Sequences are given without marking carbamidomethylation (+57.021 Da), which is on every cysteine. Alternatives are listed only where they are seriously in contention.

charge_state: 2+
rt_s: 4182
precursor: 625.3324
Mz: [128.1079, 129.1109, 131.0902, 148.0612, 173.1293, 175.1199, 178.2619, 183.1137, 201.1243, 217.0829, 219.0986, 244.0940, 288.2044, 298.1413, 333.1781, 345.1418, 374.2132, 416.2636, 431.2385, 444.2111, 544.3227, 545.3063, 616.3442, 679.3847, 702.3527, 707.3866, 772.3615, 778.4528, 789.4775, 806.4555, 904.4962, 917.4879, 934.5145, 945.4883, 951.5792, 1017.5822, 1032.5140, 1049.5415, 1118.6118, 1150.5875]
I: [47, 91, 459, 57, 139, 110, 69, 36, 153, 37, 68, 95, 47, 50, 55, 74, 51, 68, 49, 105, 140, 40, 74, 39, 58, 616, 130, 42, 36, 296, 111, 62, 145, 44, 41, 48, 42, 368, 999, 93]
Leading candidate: VTDQVYQQLR
Confidence: 0.99
Backbone bonds with an ion: 9 of 9
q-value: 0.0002
Protein: Probable transcriptional regulator protein (RHE_CH02142, Q2K8B0)
Position in protein: 168-177
Species: Rhizobium etli
Precursor neutral mass: 1248.650 Da
Stretches of unproven order: none
Annotation: 175.1199: y1 | 288.2044: y2 | 416.2636: y3 | 544.3227: y4 | 707.3866: y5 | 806.4555: y6 | 934.5145: y7 | 1049.5415: y8 | 1150.5875: y9 | 201.1243: b2 | 444.2111: b4 | 917.4879: y7-NH3 | 1032.5140: y8-NH3 | 183.1137: b2-H2O | 298.1413: b3-H2O | 173.1293: a2 | 217.0829: int(TD) | 244.0940: int(DQ) | 345.1418: int(TDQ)

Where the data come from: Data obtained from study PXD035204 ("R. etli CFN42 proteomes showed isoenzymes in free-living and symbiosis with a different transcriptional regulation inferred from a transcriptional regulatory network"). The sample derives from Rhizobium etli CFN 42. Recorded for this sample: strain: CFN42; material: bacteroids from root nodules; setting: symbiosis with Phaseolus vulgaris; time: 18 days post-inoculation. The proteins underwent trypsin digestion. Setup: LTQ, HCD.